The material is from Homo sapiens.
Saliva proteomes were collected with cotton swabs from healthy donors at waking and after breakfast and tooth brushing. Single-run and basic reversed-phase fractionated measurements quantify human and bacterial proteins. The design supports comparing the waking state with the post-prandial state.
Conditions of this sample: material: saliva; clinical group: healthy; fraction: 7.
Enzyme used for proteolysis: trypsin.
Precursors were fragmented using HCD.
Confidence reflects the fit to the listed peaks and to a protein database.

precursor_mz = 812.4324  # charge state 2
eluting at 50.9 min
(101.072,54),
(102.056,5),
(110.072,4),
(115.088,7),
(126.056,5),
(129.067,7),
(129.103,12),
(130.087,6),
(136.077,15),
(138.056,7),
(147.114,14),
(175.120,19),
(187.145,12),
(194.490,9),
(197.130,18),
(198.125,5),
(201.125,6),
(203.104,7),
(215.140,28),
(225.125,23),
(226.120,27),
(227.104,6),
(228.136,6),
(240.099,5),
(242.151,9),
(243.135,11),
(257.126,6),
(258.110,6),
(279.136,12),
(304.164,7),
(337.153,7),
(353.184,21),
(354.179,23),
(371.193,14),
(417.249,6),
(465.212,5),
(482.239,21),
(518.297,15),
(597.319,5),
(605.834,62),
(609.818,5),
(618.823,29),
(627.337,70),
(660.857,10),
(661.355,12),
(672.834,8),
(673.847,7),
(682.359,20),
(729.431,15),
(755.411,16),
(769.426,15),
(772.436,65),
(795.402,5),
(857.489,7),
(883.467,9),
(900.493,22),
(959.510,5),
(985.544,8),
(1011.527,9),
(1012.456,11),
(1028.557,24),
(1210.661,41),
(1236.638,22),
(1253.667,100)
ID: ELQPQQQPR[+0.9840]TIER, highly likely, 90%; ELQPQQQ[+0.9840]PRTIER, less likely, 5%
Mods: citrullination on R9 | Precursor error: +7.8 ppm | Explained intensity: 66% | Organism: Homo sapiens | Order not shown by the fragments: E1-L2, P4-Q5, P8-R9
Annotated peaks under the best match: Q immonium = 101.072 | a1 = 102.056 | y1 = 175.120 | int. QP-CO = 198.125 | a2 = 215.140 | b2-H2O = 225.125 | int. QP = 226.120 | int. LQ = 242.151 | b2 = 243.135 | int. QQ = 257.126 | y2 = 304.164 | b3-H2O = 353.184 | int. QPQ = 354.179 | b3 = 371.193 | y3 = 417.249 | int. QPQQ = 482.239 | y4 = 518.297 | y10-NH3++ = 618.823 | y10++ = 627.337 | b11++ = 660.857 | b11++ 13C = 661.355 | y11-H2O++ = 682.359 | y6-NH3 = 755.411 | y6 = 772.436 | y7-NH3 = 883.467 | y7 = 900.493 | y8-NH3 = 1011.527 | y8 = 1028.557 | y10-NH3 = 1236.638 | y10 = 1253.667